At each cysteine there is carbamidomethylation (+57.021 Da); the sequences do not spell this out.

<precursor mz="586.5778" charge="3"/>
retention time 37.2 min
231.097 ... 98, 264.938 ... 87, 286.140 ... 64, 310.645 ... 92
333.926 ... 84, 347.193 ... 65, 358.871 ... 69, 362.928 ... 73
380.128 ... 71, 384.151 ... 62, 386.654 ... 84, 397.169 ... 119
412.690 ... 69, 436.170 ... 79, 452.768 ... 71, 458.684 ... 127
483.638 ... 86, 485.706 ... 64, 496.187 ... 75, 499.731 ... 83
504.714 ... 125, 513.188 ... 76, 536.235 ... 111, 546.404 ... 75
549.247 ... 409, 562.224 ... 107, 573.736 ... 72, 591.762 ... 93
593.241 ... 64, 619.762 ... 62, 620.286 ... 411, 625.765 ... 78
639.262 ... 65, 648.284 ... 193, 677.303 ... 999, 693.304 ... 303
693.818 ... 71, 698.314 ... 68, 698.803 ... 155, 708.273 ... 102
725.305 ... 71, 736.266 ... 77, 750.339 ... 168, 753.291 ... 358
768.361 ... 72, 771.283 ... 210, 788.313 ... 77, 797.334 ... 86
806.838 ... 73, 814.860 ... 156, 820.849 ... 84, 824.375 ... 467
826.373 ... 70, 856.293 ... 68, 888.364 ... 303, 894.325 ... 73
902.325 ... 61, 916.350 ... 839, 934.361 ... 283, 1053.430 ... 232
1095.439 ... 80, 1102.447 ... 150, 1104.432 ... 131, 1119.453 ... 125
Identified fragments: a2 231.097 | y6(2+) 310.645 | y3 347.193 | y8(2+) 412.690 | b7-H2O(2+) 458.684 | y9-NH3(2+) 485.706 | y5 549.247 | y11(2+) 619.762 | y6 620.286 | y7 677.303 | y12(2+) 693.304 | y13(2+) 750.339 | b6-H2O 753.291 | y14(2+) 814.860 | y8 824.375 | b7-H2O 916.350 | b7 934.361
Plausible peptides:
- EENFHNYFGASDAEK: 0.99
Chemical formula: C77H104N20O28; Theoretical neutral mass: 1756.7329 Da; Precursor error: -12.1 ppm; Share of listed intensity explained: 52%; Bonds covered: 9 of 14; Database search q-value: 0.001; Neutral mass: 1756.712 Da; Cleavage: one end was not made by the enzyme; Order not shown by the fragments: H5-Y7, S11-D12, A13-K15

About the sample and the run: Proteolytic enzyme: trypsin. Measured on timsTOF Pro.